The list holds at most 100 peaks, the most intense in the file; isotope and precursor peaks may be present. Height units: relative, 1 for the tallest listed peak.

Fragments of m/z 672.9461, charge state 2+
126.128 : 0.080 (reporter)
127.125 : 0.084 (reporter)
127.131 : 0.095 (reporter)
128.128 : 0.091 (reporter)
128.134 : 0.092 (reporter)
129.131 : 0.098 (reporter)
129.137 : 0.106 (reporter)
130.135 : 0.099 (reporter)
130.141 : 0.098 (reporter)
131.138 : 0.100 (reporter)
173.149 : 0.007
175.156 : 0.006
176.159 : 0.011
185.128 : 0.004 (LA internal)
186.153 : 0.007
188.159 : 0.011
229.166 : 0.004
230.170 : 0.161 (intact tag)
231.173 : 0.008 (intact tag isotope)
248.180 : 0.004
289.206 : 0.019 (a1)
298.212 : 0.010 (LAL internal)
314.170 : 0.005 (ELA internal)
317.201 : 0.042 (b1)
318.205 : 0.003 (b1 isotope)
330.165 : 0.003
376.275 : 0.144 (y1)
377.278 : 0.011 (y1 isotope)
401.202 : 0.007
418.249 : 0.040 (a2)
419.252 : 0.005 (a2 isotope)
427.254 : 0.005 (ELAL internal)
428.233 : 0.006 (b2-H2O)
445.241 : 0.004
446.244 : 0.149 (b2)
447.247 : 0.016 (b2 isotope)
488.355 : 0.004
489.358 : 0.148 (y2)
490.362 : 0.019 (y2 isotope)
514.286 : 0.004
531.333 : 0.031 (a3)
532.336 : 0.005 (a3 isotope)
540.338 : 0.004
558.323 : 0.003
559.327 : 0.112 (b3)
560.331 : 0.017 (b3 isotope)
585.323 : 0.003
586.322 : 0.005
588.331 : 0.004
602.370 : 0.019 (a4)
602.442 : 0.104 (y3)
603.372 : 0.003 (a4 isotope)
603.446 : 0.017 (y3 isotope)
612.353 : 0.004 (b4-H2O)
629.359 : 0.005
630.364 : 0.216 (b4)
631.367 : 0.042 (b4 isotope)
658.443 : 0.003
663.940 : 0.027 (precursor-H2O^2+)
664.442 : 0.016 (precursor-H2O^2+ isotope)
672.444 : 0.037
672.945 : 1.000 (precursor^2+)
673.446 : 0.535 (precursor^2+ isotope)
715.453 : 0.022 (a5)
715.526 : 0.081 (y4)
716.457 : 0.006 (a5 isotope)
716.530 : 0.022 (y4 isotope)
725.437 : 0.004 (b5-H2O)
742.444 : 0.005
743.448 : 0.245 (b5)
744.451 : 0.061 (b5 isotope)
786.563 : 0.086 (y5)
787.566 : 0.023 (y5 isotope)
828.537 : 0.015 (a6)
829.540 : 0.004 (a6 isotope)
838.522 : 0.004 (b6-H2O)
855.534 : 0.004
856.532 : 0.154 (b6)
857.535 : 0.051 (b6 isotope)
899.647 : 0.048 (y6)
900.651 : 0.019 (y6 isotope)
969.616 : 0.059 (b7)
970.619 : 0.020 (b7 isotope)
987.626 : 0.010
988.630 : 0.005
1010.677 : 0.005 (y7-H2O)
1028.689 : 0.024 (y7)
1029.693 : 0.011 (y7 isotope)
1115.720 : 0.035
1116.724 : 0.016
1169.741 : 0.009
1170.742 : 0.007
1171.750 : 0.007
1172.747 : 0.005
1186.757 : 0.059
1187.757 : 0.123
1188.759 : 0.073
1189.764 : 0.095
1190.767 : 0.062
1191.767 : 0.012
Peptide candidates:
1. (+229.16)-SELALILK(+229.16)	secure
Modified residues: a TMT 6/10/11-plex tag on the N-terminus and a TMT 6/10/11-plex tag on K8
Chemical formula: C57[13C]8H115N11[15N]2O16
Calculated monoisotopic mass: 1343.8794 Da
Precursor error: -1.3 ppm
Protein match: Protein krasavietz (kra, Q9VNE2)
Protein positions: 338-345
Organism: Drosophila melanogaster
Stretches of unproven order: none

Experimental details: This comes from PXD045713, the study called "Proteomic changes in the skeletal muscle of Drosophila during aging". The biological source of the sample is Drosophila melanogaster. Experimental condition: run type: fraction series; strain: w1118; material: thorax (skeletal muscle), male; mixed conditions: age 1 week and 8 weeks; fraction: 4. For digestion, trypsin was used. The fragmentation method was HCD, and the measurements were made on Orbitrap Fusion.